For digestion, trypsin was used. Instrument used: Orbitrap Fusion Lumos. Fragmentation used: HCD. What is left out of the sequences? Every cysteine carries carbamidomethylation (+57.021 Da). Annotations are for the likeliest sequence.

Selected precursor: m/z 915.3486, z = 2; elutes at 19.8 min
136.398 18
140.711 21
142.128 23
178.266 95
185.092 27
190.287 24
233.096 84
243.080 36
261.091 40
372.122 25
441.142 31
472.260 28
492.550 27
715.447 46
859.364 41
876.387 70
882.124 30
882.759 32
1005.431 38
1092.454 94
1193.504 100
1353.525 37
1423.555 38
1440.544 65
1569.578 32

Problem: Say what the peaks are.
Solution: 1193.504 [y12], 1092.454 [y11], 233.096 [a2], 876.387 [y9], 1440.544 [y14], 859.364 [y9-NH3], 261.091 [b2], 1423.555 [y14-NH3], 1005.431 [y10], 1353.525 [y13], 243.080 [b2-H2O], 1569.578 [b14], 372.122 [b3-H2O]

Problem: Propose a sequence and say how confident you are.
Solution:
1. EMESCTSEAERDGSGAN - 0.99

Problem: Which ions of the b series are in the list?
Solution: b2 and b14.

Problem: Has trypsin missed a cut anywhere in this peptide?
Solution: The chain stayed uncut after R11, which makes 1.